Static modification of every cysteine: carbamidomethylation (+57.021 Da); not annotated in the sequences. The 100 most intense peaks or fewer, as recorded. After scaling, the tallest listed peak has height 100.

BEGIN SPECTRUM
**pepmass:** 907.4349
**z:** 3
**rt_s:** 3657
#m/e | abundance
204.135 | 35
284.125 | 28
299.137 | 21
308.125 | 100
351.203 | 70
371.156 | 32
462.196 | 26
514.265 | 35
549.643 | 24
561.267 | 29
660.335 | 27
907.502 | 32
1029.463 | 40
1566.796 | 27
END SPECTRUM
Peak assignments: 204.135 y2 +GK, 351.203 y3 +F, 514.265 y4 +Y, 1029.463 y8, 308.125 b3 +SGY, 284.125 internal PAD, 299.137 internal PSN, 371.156 internal PADS, 462.196 internal PSNY, 561.267 internal PSNYV, 660.335 internal PSNYVV
Candidate: SGYIPSNYVVPADSIQAEEWYFGK (confidence 0.60)
Measured neutral mass: 2719.283 Da

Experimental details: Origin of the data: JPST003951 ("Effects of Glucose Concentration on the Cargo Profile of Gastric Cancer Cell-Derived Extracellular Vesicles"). The material is from Mus musculus. Enzyme used for proteolysis: trypsin. Spectra from Q Exactive.